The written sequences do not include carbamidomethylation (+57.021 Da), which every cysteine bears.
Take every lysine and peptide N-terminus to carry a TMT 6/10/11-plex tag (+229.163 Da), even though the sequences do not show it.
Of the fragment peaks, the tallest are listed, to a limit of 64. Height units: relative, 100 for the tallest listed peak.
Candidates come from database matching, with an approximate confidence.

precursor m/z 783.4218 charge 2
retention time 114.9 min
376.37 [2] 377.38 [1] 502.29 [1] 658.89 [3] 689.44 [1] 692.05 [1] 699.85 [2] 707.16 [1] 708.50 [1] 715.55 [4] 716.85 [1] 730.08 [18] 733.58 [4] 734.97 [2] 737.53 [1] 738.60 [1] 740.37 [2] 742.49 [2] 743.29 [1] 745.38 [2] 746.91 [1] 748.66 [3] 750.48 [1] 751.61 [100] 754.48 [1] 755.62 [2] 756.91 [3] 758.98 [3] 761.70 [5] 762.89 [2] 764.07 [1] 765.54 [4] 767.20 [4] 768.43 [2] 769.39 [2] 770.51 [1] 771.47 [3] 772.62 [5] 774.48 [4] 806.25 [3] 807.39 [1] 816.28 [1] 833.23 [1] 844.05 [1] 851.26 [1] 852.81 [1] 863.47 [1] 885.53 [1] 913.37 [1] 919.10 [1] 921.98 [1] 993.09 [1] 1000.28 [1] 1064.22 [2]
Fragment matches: b4+ = 733.58, b4-H2O+ = 715.55, p-H2O++ = 774.48
Hits: {"FLNEM[Oxidation]IAPVMR": "90%"}
PTMs: oxidation on M5
Chemical formula: C67[13C]4H117N16[15N]O18S2
Theoretical neutral mass: 1564.8308 Da
Error: -1.1 ppm
Intensity explained: 6%
Source protein: Prenylcysteine oxidase 1 (PCYOX1, Q9UHG3)
Taxon: Homo sapiens
Observed mass: 1564.829 Da
Order not shown by the fragments: F1-E4, M5-R11

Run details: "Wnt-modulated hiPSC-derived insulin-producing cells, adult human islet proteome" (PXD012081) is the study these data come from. Origin (species): Homo sapiens. Experimental condition: run type: fraction series; material: hiPSC-derived pancreatic endocrine cells and adult pancreatic islets (mixed in TMT pool); extract: basic pH reversed-phase peptide fraction. The enzyme used for digestion was trypsin. Instrument: Orbitrap Fusion; fragmentation: CID. The fragment scans are low resolution (about ±0.5 m/z).